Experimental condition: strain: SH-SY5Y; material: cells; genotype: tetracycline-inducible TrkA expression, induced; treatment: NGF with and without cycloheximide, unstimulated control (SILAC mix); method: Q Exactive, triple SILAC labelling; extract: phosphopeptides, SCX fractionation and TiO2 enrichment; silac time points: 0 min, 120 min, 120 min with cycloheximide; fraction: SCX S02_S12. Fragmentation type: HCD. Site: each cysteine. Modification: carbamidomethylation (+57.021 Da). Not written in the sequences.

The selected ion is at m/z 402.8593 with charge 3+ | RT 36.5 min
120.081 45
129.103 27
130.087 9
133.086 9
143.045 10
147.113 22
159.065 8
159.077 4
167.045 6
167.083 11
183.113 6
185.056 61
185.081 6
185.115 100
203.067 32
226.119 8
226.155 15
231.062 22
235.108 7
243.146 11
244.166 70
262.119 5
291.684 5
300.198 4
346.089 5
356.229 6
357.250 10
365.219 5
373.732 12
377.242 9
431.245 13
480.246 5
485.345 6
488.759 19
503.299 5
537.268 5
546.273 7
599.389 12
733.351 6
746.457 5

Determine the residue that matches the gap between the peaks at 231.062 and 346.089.
Measured gap 115.027 versus residue mass 115.027: a match to aspartate (D).

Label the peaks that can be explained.
y1+ at 147.11, y2+ at 244.17, y3+ at 357.25, y4+ at 485.35, y5+ at 599.39, y5++ at 300.20, y6+ at 746.46, y6++ at 373.73, y7++ at 431.25, y8++ at 488.76, y9++ at 546.27, b2+ at 231.06, b3+ at 346.09, y1-H2O+ at 129.10, y1-NH3+ at 130.09, y2-H2O+ at 226.16, y5-NH3++ at 291.68, y6-NH3++ at 365.22, y8-NH3++ at 480.25, y9-H2O++ at 537.27, a2+ at 203.07, internal NK at 243.15, internal FN at 262.12, internal NKL at 356.23, internal FNKL at 503.30, imm(F) at 120.08

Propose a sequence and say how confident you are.
DDDDFNKLPK
Certainty: 99%
Other contenders: n/a

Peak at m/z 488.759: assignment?
Assignment for m/z 488.759: y8++, i.e. the last 8 residues (DDFNKLPK), charge 2+.

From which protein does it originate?
Eukaryotic translation initiation factor 5B (EIF5B, O60841), residues 139 to 148.

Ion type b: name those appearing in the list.
b2 and b3.

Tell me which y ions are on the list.
y1, y2, y3, y4, y5, y6, y7, y8 and y9.